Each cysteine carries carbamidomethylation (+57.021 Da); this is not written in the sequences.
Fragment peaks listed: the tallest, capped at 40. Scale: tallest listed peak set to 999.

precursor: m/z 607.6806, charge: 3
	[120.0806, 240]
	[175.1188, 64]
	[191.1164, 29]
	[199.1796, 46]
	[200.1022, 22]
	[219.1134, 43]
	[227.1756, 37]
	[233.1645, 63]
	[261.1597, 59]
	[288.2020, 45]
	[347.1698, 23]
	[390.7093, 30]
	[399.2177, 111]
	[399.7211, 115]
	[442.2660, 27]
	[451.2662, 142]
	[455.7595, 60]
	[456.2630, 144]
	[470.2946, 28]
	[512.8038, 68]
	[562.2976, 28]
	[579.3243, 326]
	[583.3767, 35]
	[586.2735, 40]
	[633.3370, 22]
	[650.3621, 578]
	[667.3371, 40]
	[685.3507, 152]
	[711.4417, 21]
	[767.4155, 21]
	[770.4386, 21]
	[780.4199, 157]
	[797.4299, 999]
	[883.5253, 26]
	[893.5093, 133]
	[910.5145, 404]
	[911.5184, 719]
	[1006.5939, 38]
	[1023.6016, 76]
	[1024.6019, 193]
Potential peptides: {"EAQKEVLIIFAQYLR": 0.99}
Calculated monoisotopic mass: 1820.0196 Da; Precursor mass error: +0.2 ppm; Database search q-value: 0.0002; Residues whose order the peaks leave open: E1-V6
Peaks accounted for: 120.0806 imm. F, 175.1188 y1, 191.1164 internal FA-CO, 199.1796 internal LI-CO, 200.1022 internal AQ, 219.1134 internal FA, 227.1756 internal LI, 233.1645 internal IF-CO, 261.1597 internal IF, 288.2020 y2, 347.1698 internal FAQ, 399.2177 y6^2, 399.7211 b7^2, 451.2662 y3, 455.7595 y7^2, 456.2630 b8^2, 470.2946 internal KEVL, 512.8038 b9^2, 562.2976 y4-NH3, 579.3243 y4, 633.3370 y5-NH3, 650.3621 y5, 667.3371 b6-H2O, 685.3507 b6, 767.4155 b13^2, 780.4199 b7-H2O, 797.4299 y6, 883.5253 a8, 893.5093 b8-H2O, 910.5145 y7, 911.5184 b8, 1006.5939 b9-H2O, 1023.6016 y8, 1024.6019 b9

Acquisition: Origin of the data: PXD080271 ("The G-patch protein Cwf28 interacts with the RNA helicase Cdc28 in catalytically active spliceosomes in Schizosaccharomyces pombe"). The analysed material came from Schizosaccharomyces pombe. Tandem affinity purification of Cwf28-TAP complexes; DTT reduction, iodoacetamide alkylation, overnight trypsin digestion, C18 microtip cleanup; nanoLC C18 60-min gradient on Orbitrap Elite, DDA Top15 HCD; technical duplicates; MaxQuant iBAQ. Sample conditions: strain: h- cwf28-TAP::KanMX4; genotype: Cwf28 C-terminally TAP-tagged; material: tandem affinity purification eluate from cells; treatment: bait: Cwf28-TAP; medium: YE + 5S, 32 °C; extract: tandem affinity purification, tryptic digest. Digestion was done with trypsin. Recorded with HCD fragmentation (instrument: LTQ Orbitrap Elite).